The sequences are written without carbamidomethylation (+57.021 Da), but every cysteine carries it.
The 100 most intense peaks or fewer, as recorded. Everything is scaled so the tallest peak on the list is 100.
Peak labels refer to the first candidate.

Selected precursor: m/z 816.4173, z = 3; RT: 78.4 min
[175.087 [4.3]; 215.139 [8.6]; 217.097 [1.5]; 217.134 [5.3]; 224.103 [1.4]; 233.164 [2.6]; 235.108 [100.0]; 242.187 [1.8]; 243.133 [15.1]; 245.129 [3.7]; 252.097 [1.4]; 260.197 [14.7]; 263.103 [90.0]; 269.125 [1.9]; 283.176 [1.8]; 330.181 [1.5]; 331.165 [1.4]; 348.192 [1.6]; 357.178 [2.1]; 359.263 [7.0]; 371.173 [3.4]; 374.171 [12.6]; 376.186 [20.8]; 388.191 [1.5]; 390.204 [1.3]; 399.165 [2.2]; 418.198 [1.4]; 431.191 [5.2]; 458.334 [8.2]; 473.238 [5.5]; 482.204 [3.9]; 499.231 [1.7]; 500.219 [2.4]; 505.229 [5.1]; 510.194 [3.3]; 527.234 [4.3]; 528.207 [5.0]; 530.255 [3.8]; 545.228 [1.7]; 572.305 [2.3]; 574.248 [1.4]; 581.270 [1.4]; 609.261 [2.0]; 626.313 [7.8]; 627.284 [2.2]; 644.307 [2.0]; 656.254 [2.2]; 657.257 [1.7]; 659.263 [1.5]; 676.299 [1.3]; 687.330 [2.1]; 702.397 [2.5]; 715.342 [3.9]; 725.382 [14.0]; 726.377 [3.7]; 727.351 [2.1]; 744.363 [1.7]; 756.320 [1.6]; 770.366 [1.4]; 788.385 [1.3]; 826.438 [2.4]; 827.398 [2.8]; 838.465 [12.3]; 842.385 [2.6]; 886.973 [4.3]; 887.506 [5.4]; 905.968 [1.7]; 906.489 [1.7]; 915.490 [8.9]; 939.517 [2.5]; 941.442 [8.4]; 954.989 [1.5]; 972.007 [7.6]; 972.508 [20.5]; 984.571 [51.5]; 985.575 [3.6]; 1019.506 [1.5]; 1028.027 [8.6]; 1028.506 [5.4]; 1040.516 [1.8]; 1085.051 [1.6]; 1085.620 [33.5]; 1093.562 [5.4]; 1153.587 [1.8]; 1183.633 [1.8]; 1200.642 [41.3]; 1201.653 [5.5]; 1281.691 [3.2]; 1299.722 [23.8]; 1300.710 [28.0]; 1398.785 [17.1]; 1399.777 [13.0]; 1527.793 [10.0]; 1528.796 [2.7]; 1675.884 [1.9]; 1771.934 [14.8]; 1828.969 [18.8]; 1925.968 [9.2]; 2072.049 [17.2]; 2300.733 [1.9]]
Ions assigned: 260.197 [y2 +LK]; 359.263 [y3 +V]; 458.334 [y4 +V]; 702.397 [y6 +ED]; 887.506 [y8 +GK]; 984.571 [y9 +P]; 1085.620 [y10 +T]; 1200.642 [y11 +D]; 1299.722 [y12 +V]; 1398.785 [y13 +V]; 1771.934 [y16 +PFE]; 1828.969 [y17 +G]; 972.007 [y18^2+ +N]; 2072.049 [y19 +E]; 263.103 [b2 +DF]; 376.186 [b3 +L]; 505.229 [b4 +E]; 676.299 [b6 +NG]; 242.187 [y2-18]; 1183.633 [y11-17]; 1281.691 [y12-18]; 905.968 [y17-18^2+]; 1925.968 [y18-17]; 1028.027 [y19-17^2+]; 659.263 [b6-17]; 756.320 [b7-17]; 235.108 [a2]; 348.192 [a3]; 215.139 [int. LE-28]; 217.134 [int. PF-28]; 243.133 [int. LE]; 245.129 [int. PF]; 269.125 [int. NGP]; 283.176 [int. PGK]; 357.178 [int. LEN]; 374.171 [int. PFE]; 390.204 [int. FLE]; 431.191 [int. GPFE]; 473.238 [int. PFEV]; 572.305 [int. PFEVV]; 626.313 [int. PGKEDV]; 687.330 [int. PFEVVD]; 985.575 [y9 iso1]; 1201.653 [y11 iso1]; 1399.777 [y13 iso1]
Shortlist: {"DFLENGPFEVVDTPGKEDVVLK": 0.99}
Molecular formula: C111H171N25O37 | Monoisotopic mass: 2446.2268 Da | Error: +1.3 ppm | Matched intensity: 74% | Bond coverage: 15 of 21 | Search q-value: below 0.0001 | Species: Sordaria macrospora

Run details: The material is from Sordaria macrospora. Proteogenomics study refining the genome annotation of the model fungus Sordaria macrospora by combining database searches, six-frame translation and de novo peptide sequencing. Wild-type mycelium was grown in different media (BMM, CM, SWG) and for different times (2 to 7 days) to cover developmental and physiological states, including detection of A-to-I RNA editing events. Sample conditions: strain: R19027 (wild type); genotype: wild type; genome: PRJNA391581; material: mycelium; time: 7 days; medium: BMM liquid medium; method: trypsin digestion, pH 8. The protease here was trypsin.